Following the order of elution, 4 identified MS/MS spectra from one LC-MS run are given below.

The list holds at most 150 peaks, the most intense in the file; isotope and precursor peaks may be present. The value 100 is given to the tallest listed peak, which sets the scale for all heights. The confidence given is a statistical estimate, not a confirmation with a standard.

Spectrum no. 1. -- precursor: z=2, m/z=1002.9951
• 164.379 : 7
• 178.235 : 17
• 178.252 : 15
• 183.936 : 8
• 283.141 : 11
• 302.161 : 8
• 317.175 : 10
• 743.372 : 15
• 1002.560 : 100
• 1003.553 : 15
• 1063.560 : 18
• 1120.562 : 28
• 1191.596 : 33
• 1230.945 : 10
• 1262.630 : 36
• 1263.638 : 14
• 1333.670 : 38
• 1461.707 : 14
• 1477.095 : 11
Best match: ATQAATQAAAGAAFNQATQGR
Certainty: fairly confident
Peaks accounted for: 283.141 (b(3)-H2O); 743.372 (b(8)); 1120.562 (y(11)); 1191.596 (y(12)); 1262.630 (y(13)); 1263.638 (y(13)+i); 1333.670 (y(14))

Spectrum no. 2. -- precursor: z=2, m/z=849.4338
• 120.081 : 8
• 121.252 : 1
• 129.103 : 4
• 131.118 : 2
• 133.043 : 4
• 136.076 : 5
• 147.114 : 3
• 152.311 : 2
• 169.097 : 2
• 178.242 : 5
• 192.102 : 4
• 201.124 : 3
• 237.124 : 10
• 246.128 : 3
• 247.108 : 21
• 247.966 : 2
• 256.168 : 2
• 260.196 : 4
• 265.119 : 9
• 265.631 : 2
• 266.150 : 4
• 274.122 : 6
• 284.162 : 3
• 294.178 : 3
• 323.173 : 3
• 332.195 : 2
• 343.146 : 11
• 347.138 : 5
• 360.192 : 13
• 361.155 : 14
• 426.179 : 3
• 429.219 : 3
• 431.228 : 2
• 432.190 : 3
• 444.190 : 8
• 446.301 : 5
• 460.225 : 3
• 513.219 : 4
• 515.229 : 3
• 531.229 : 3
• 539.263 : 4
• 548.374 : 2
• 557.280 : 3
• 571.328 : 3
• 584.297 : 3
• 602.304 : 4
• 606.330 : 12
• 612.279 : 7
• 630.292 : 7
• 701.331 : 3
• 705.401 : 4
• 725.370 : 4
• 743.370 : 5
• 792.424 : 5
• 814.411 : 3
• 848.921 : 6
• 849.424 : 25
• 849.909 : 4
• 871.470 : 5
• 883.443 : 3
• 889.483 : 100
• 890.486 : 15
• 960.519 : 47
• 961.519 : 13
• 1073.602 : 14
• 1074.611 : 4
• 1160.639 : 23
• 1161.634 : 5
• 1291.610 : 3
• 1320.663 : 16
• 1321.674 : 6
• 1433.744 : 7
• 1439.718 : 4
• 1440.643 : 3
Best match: YTLC(cam)SLAPSVC(cam)SVLK
Certainty: confident
Peaks accounted for: 129.103 (y(1)-H2O); 133.043 (Imm-C(cam)); 136.076 (Imm-Y); 147.114 (y(1)); 169.097 (internal AP); 201.124 (internal SL); 237.124 (a(2)); 246.128 (internal LC(cam)-CO); 247.108 (b(2)-H2O); 260.196 (y(2)); 265.119 (b(2)); 266.150 (internal PSV-H2O); 274.122 (internal LC(cam)); 284.162 (internal PSV); 343.146 (internal LC(cam)S-H2O); 347.138 (internal SVC(cam)); 360.192 (b(3)-H2O); 361.155 (internal LC(cam)S); 432.190 (internal C(cam)SLA); 444.190 (internal PSVC(cam)); 446.301 (y(4)); 460.225 (internal C(cam)SVL); 606.330 (y(5)); 630.292 (internal PSVC(cam)SV); 705.401 (y(6)); 792.424 (y(7)); 871.470 (y(8)-H2O); 889.483 (y(8)); 890.486 (y(8)+i); 960.519 (y(9)); 961.519 (y(9)+i); 1073.602 (y(10)); 1074.611 (y(10)+i); 1160.639 (y(11)); 1161.634 (y(11)+i); 1320.663 (y(12)); 1321.674 (y(12)+i); 1433.744 (y(13))

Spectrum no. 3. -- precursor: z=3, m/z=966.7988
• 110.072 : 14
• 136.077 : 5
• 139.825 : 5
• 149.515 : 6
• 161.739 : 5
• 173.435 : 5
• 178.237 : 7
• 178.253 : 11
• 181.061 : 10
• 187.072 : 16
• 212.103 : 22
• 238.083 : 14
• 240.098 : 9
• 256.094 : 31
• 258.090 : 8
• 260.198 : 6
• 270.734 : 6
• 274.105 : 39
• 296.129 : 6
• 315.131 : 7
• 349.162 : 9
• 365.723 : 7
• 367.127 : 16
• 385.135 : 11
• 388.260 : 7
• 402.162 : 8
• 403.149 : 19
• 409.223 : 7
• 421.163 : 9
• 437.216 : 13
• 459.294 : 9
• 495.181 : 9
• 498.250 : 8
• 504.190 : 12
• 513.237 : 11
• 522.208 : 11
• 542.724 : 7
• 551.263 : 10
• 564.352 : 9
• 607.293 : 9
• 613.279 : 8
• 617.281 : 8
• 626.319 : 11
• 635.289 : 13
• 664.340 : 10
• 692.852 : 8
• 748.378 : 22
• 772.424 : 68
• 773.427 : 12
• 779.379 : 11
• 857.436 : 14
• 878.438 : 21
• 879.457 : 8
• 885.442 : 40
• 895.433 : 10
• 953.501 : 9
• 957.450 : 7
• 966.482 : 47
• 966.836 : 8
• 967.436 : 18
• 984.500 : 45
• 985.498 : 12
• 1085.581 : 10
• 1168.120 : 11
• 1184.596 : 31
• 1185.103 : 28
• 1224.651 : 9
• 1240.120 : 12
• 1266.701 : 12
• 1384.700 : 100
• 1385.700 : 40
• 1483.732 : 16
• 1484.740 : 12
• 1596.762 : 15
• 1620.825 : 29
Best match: (ac)-SSGEQPC(cam)YTLIHVPSDAELPSEAQLK
Certainty: fairly confident
Peaks accounted for: 110.072 (Imm-H); 136.077 (Imm-Y); 187.072 (internal GE); 256.094 (b(3)-H2O); 258.090 (internal PC(cam)); 260.198 (y(2)); 274.105 (b(3)); 315.131 (internal GEQ); 385.135 (b(4)-H2O); 388.260 (y(3)); 402.162 (internal SGEQ); 403.149 (b(4)); 459.294 (y(4)); 626.319 (internal PSEAQL); 635.289 (internal PC(cam)YTL); 692.852 (y(13)^2); 748.378 (internal PC(cam)YTLI); 772.424 (y(7)); 773.427 (y(7)+i); 1085.581 (y(10)); 1184.596 (y(21)^2); 1185.103 (y(21)^2+i); 1240.120 (y(22)-NH3^2); 1384.700 (y(13)); 1385.700 (y(13)+i); 1620.825 (y(15))

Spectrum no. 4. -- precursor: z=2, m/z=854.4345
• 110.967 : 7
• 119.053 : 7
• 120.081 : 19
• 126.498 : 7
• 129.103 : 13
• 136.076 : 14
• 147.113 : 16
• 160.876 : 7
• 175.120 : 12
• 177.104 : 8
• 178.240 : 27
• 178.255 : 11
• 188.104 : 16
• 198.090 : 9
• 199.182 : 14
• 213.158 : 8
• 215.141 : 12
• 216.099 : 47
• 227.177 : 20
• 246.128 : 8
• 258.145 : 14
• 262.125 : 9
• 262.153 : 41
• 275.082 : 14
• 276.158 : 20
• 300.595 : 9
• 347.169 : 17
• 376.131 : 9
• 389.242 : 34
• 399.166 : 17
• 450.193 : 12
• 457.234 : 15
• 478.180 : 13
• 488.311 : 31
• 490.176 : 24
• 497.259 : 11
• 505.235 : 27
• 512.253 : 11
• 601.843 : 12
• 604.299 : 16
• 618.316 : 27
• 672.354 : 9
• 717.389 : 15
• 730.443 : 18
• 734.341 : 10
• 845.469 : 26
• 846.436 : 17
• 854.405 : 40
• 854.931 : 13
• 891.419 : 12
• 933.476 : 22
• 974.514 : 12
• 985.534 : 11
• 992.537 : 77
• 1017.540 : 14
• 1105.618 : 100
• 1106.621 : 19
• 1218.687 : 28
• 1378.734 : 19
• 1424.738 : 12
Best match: NTNC(cam)ILFDELVLEK
Certainty: confident
Peaks accounted for: 120.081 (Imm-F); 129.103 (y(1)-H2O); 147.113 (y(1)); 188.104 (a(2)); 198.090 (b(2)-H2O); 199.182 (internal IL-CO); 216.099 (b(2)); 227.177 (internal IL); 258.145 (y(2)-H2O); 275.082 (internal NC(cam)); 276.158 (y(2)); 376.131 (internal TNC(cam)); 389.242 (y(3)); 457.234 (internal DELV); 488.311 (y(4)); 490.176 (b(4)); 505.235 (internal LFDE); 730.443 (y(6)); 845.469 (y(7)); 974.514 (y(8)-H2O); 992.537 (y(8)); 1105.618 (y(9)); 1106.621 (y(9)+i); 1218.687 (y(10)); 1378.734 (y(11))

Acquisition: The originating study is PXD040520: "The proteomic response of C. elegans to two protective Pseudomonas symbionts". The sample material stems from Caenorhabditis elegans. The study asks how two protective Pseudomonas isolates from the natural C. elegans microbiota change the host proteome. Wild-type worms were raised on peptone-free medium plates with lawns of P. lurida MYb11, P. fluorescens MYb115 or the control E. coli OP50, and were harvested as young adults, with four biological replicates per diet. Conditions of this sample: material: whole body; genotype: wild type; treatment: Pseudomonas lurida MYb11; time: 12 h post L4 (young adult); medium: peptone-free medium plates. Protease: trypsin. Spectra were recorded on Orbitrap Fusion Lumos using HCD fragmentation.